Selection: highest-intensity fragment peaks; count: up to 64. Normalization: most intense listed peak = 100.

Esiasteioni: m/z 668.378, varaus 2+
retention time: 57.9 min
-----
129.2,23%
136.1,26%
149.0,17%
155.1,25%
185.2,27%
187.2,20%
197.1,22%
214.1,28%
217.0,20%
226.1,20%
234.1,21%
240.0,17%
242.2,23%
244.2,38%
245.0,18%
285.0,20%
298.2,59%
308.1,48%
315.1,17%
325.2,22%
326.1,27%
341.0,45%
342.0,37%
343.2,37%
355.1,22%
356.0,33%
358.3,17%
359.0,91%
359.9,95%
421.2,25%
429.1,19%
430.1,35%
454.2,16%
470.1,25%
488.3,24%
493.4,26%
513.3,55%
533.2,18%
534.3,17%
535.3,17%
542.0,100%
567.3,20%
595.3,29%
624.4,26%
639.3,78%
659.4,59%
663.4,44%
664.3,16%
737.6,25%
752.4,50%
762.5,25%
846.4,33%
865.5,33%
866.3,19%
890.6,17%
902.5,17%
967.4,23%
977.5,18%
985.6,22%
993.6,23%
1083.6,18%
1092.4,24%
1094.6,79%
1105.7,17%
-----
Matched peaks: y1 = 185.2, a2 = 214.1, b2 = 242.2, y2 = 298.2, a3 = 315.1, b3-H2O = 325.2, b3-NH3 = 326.1, b4-NH3 = 454.2, b5-NH3 = 567.3, y5 = 639.3, precursor-H2O²⁺ = 659.4, y6 = 752.4, y7 = 865.5, y8 = 993.6, y9 = 1094.6
Best candidate: QITQLLPEDLR(+10.01) - high
Monoisotopic mass: 1334.7433 Da; Matched intensity: 28%; Backbone bonds with an ion: 7 of 10; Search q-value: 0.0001; Observed mass: 1334.741 Da

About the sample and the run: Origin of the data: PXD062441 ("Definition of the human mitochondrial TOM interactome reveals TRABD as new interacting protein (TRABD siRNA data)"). The sample under study is from Homo sapiens. Sample conditions: strain: HEK293 Flp-In T-REx; material: whole cell lysate; medium: SILAC DMEM high glucose with 10% dialyzed FBS; time: 72 h after siRNA transfection; silac mix: TRABD siRNA versus non-targeting siRNA. Enzyme: trypsin. Fragmentation: HCD; instrument: Orbitrap Ascend. The fragment scans are low resolution (about ±0.5 m/z).